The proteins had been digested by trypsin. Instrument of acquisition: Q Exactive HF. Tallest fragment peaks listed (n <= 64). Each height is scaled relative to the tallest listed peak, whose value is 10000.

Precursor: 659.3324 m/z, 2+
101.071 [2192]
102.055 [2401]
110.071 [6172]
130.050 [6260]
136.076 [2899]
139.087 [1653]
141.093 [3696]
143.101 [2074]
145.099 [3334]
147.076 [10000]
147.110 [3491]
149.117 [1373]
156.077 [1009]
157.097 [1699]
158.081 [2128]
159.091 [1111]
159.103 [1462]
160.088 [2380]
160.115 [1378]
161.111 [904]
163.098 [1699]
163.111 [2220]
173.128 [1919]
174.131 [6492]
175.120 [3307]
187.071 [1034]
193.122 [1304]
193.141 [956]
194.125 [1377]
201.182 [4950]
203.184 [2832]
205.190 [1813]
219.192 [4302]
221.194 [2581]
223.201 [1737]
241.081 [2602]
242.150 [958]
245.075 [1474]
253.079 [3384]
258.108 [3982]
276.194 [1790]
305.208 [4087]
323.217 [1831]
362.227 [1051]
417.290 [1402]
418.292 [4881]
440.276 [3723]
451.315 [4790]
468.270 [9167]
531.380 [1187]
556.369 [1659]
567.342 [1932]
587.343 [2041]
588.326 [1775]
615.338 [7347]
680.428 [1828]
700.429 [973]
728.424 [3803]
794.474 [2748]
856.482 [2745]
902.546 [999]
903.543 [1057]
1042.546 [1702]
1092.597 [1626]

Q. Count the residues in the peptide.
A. A total of 8 residues.

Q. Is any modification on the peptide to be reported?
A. Yes, it has an iTRAQ 8-plex tag on the N-terminus.

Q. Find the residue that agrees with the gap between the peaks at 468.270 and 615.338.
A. Difference 147.068, in line with phenylalanine (F) (residue mass 147.068).

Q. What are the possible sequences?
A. [iTRAQ8plex]-YFLQADEQ - 98%

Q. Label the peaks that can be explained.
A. 147.076 y1, 468.270 b1, 615.338 b2, 728.424 b3, 856.482 b4, 1042.546 b6, 130.050 y1-NH3, 258.108 y2-H2O, 440.276 a1, 587.343 a2, 700.429 a3, 101.071 Imm-Q, 102.055 Imm-E, 136.076 Imm-Y

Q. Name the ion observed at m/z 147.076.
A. m/z 147.076 corresponds to y1, i.e. the last residue (Q), charge 1+.

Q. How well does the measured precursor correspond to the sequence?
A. m/z calculated: 659.3350. Resulting error: -4.0 ppm.

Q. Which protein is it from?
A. Dipeptidase (C7M84_010777, A0A423T367), residues 84 to 91; number of other genes with the same peptide: 1.

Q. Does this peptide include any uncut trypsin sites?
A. None.